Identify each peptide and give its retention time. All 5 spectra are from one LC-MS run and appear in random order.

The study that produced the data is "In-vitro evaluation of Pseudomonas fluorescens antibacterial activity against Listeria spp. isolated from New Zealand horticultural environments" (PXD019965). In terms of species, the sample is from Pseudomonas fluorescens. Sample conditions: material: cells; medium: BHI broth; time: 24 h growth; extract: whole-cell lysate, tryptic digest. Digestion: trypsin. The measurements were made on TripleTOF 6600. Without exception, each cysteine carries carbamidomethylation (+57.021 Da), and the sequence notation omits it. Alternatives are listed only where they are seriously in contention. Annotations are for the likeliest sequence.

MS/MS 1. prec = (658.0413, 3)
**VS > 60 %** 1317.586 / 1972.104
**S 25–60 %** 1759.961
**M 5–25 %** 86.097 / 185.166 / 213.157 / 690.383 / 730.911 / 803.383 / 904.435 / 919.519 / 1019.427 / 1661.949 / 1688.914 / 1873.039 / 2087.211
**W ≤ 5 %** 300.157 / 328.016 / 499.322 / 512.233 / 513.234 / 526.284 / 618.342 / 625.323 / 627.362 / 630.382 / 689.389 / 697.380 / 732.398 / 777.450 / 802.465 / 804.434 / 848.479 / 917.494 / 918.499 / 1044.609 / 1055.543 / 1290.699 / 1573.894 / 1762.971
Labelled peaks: 630.382 [y6], 777.450 [y7 +F], 848.479 [y8 +A], 919.519 [y9 +A], 1290.699 [y12 +NEK], 730.911 [y14²⁺ +AV], 1573.894 [y15 +L], 1688.914 [y16 +D], 1759.961 [y17 +A], 1873.039 [y18 +L], 213.157 [b2 +VL], 185.166 [a2], 1972.104 [parent], 300.157 [LAD internal], 86.097 [immonium L/I]
Proposed peptide: VLADLAVNEKAAFAAIVEK
Chance of being right: 0.99
Retention time: 89.2 min

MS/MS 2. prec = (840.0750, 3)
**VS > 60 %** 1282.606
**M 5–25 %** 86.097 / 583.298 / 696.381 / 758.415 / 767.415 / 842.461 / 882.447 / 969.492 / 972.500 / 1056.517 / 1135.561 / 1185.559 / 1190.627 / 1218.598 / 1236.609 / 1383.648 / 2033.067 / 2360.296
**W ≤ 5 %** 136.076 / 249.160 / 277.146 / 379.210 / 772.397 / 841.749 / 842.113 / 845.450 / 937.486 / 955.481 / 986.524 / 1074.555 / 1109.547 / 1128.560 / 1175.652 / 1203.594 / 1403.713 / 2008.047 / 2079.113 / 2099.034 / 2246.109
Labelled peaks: 379.210 [y3 +GFR], 583.298 [y5 +GF], 696.381 [y6 +L], 767.415 [y7 +A], 882.447 [y8 +D], 969.492 [y9 +S], 1056.517 [y10 +S], 1185.559 [y11 +E], 1282.606 [y12 +P], 1383.648 [y13 +T], 972.500 [b9], 1135.561 [b10 +Y], 1236.609 [b11 +T], 955.481 [b9-NH3], 1218.598 [b11-H2O], 86.097 [immonium L/I], 136.076 [immonium Y]
Proposed peptide: LTLNDSSLQYTPESSDALGFGFR
Chance of being right: 0.99
Retention time: 91.2 min

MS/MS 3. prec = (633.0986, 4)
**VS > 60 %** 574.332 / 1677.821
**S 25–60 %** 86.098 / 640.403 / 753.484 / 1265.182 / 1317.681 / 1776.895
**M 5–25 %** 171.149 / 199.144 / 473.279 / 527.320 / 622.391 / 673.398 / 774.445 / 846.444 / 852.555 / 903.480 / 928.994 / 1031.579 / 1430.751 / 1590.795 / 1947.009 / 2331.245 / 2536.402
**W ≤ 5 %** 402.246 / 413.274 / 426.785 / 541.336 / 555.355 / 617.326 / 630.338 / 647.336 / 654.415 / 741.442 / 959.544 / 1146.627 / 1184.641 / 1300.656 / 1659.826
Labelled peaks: 402.246 [y3 +NLR], 473.279 [y4 +A], 574.332 [y5 +T], 673.398 [y6 +V], 774.445 [y7 +T], 903.480 [y8 +E], 1031.579 [y9 +K], 1146.627 [y10 +D], 1317.681 [y12 +GN], 1430.751 [y13 +L], 1590.795 [y14 +C], 1677.821 [y15 +S], 1776.895 [y16 +V], 1947.009 [y18 +GI], 2331.245 [y22], 199.144 [b2 +VV], 413.274 [b4 +IT], 640.403 [b7 +GLG], 753.484 [b8 +I], 852.555 [b9 +V], 928.994 [b18²⁺], 1300.656 [y12-NH3], 1659.826 [y15-H2O], 622.391 [b7-H2O], 171.149 [a2], 1265.182 [parent²⁺], 86.098 [immonium L/I]
Proposed peptide: VVITGLGIVSCLGNDKETVTANLR
Chance of being right: 0.99
Retention time: 90.1 min

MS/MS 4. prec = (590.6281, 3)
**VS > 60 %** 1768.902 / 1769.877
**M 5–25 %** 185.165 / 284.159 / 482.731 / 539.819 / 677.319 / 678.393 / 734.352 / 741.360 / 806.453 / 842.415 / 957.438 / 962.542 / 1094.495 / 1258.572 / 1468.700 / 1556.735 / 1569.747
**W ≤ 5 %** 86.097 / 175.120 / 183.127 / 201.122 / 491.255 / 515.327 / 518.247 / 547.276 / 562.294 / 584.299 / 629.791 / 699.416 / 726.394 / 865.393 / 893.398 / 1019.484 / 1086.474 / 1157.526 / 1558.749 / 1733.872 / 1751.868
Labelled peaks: 175.120 [y1 +R], 741.360 [y7], 842.415 [y8 +T], 957.438 [y9 +D], 1086.474 [y10 +E], 1157.526 [y11 +A], 1258.572 [y12 +T], 629.791 [y12²⁺], 1468.700 [y14 +PI], 1569.747 [y15 +T], 201.122 [b2 +VT], 677.319 [y13-H2O²⁺], 284.159 [b3-H2O], 86.097 [immonium L/I]
Proposed peptide: VTTPITAEDTGGSLHDR
Chance of being right: 0.99
Retention time: 48.5 min

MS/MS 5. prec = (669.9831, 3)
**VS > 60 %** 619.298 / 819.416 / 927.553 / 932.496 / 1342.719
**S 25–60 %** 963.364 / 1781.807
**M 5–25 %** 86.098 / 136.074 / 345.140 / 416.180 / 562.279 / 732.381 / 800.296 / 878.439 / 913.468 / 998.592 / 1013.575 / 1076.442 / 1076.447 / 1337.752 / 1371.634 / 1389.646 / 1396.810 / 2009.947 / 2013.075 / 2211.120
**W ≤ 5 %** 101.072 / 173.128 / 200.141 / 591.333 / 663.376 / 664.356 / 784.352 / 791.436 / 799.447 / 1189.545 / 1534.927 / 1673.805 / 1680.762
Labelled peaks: 562.279 [y4], 619.298 [y5 +G], 732.381 [y6 +L], 819.416 [y7 +S], 932.496 [y8 +I], 800.296 [b7], 963.364 [b8 +Y], 1076.447 [b9 +I], 1189.545 [b10 +I], 1389.646 [b12 +SL], 1673.805 [b15 +GNL], 1371.634 [b12-H2O], 86.098 [immonium L/I], 136.074 [immonium Y]
Proposed peptide: TM(+15.99)HNEGNYIISLGNLCR
Chance of being right: 0.98
Retention time: 74.7 min